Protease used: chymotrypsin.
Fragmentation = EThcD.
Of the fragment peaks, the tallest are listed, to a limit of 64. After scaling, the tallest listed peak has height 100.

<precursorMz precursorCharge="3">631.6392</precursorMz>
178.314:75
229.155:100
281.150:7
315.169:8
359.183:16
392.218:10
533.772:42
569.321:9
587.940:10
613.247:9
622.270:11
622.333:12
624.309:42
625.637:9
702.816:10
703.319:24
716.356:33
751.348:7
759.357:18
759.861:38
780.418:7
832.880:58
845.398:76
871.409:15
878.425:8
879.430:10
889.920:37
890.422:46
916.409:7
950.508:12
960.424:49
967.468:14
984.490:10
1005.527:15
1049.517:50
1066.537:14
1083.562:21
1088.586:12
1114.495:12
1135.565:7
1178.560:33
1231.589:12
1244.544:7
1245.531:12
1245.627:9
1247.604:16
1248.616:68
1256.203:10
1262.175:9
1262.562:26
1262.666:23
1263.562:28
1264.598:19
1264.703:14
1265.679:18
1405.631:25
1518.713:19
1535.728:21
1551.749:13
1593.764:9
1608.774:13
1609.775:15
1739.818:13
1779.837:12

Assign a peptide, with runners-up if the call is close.
HFGIPM[+15.9949]EDGPHPGLYPL
Confidence: 99%

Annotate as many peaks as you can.
  229.155 y2
  392.218 y3
  950.508 y9
  1551.749 y14
  1608.774 y15
  878.425 y16 2+
  780.418 z7
  1049.517 z10
  1178.560 z11
  1535.728 z14
  1739.818 z16
  751.348 b14 2+
  832.880 b15 2+
  359.183 c3
  569.321 c5
  716.356 c6
  845.398 c7
  960.424 c8
  1114.495 c10
  1405.631 c13
  703.319 c13 2+
  1518.713 c14
  759.861 c14 2+
  889.920 c16 2+
  1593.764 z15+H
  625.637 prec-H2O 3+
  890.422 c16 2+ M+1
  1609.775 y15 M+1

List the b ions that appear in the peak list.
b14 and b15.

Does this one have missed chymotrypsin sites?
Yes, 2; the enzyme did not cut after F2 and L14.

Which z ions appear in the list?
z7, z10, z11, z14 and z16.

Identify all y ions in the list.
y2, y3, y9, y14, y15 and y16.